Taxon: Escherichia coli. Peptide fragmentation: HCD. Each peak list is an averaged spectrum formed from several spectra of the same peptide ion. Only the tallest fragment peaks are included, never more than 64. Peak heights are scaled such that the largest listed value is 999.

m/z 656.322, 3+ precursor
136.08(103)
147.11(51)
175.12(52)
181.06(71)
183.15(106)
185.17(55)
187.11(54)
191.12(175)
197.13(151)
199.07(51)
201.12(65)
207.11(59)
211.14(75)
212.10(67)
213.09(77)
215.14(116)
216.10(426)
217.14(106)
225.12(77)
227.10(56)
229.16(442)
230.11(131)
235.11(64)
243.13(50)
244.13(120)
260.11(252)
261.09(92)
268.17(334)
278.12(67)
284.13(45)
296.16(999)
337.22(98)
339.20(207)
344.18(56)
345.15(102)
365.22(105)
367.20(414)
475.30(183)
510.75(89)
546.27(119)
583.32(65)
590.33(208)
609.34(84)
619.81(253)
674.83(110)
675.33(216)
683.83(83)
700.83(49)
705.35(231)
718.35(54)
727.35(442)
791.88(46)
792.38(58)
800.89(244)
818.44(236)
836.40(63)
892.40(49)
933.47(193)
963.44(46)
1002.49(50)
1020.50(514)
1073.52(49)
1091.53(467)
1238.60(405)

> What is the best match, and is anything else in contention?
1. E(-18.01)LAAFSQFASDLDDATRK (99%)

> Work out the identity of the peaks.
{"147.11": "y1", "475.30": "y4", "590.33": "y5", "705.35": "y6", "818.44": "y7", "933.47": "y8", "1020.50": "y9", "510.75": "y9^2+", "1091.53": "y10", "546.27": "y10^2+", "1238.60": "y11", "619.81": "y11^2+", "683.83": "y12^2+", "727.35": "y13^2+", "800.89": "y14^2+", "836.40": "y15^2+", "225.12": "b2", "296.16": "b3", "367.20": "b4", "1002.49": "y9-H2O", "1073.52": "y10-H2O", "674.83": "y12-H2O^2+", "675.33": "y12-NH3^2+", "718.35": "y13-H2O^2+", "791.88": "y14-H2O^2+", "792.38": "y14-NH3^2+", "207.11": "b2-H2O", "197.13": "a2", "268.17": "a3", "339.20": "a4", "216.10": "internal-SQ", "235.11": "internal-FS"}

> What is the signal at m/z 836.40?
m/z 836.40 is labelled y15^2+, which refers to the last 15 residues (AFSQFASDLDDATRK), charge 2+.

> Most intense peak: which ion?
The ion at m/z 296.16 is b3, corresponding to the first 3 residues (ELA), charge 1+.

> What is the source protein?
ATP synthase subunit alpha (atpA, P0ABB0), residues 402 to 419.